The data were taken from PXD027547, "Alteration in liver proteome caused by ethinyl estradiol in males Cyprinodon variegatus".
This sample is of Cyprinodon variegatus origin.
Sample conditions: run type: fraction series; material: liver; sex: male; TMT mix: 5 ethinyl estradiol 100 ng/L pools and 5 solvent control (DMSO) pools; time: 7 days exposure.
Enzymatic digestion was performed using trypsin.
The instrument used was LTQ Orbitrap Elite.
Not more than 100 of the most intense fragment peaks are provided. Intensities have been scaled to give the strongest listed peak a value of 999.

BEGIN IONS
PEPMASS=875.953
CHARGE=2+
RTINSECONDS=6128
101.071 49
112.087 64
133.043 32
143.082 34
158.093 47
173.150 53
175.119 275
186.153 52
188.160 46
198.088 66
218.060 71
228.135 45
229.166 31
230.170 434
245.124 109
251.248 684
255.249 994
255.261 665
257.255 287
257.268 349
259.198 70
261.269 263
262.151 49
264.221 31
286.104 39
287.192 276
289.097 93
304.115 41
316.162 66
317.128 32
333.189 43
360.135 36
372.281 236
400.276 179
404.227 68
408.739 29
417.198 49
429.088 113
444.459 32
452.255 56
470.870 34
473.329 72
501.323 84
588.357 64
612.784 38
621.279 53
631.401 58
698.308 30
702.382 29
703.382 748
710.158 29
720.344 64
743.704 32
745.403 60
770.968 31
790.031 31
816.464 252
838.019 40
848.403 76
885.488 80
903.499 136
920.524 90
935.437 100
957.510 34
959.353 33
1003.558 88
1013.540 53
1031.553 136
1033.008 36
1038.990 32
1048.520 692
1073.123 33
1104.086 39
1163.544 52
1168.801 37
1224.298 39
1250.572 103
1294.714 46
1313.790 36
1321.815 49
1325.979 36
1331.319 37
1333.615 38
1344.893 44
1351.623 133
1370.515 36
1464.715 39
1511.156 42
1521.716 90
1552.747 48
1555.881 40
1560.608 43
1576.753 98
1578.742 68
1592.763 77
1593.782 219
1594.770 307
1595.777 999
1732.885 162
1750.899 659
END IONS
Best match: (+229.16)-GLTSDLSQVGC(+57.02)AASR 99%
Calculated mass: 1749.8882 Da
Intensity explained: 46%
Bonds covered: 13 of 14
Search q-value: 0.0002
Protein match: Eukaryotic translation initiation factor 3 subunit F (EIF3F, A0A3Q2CT73)
Position in protein: 180-194
Species: Cyprinodon variegatus
Assigned peaks: {"y1": 175.119, "y2": 262.151, "y3": 333.189, "y4": 404.227, "y6": 621.279, "y7": 720.344, "y8": 848.403, "y9": 935.437, "y10": 1048.520, "y11": 1163.544, "y12": 1250.572, "y13": 1351.623, "y14": 1464.715, "b1": 287.192, "b2": 400.276, "b3": 501.323, "b4": 588.357, "b5": 703.382, "b6": 816.464, "b7": 903.499, "b8": 1031.553, "y1-NH3": 158.093, "y2-NH3": 245.124, "y3-NH3": 316.162, "y13-H2O": 1333.615, "b7-H2O": 885.488, "b8-H2O": 1013.540, "a1": 259.198, "a2": 372.281, "a3": 473.329, "a8": 1003.558, "prec": 1750.899, "TSD-H2O internal": 286.104, "GC(+57.02)A internal": 289.097, "TSD internal": 304.115, "VGC(+57.02) internal": 317.128, "GC(+57.02)AA internal": 360.135, "LTSD internal": 417.198, "imm. Q": 101.071, "imm. R-NH3": 112.087, "imm. C(cam)": 133.043, "whole tag": 230.170}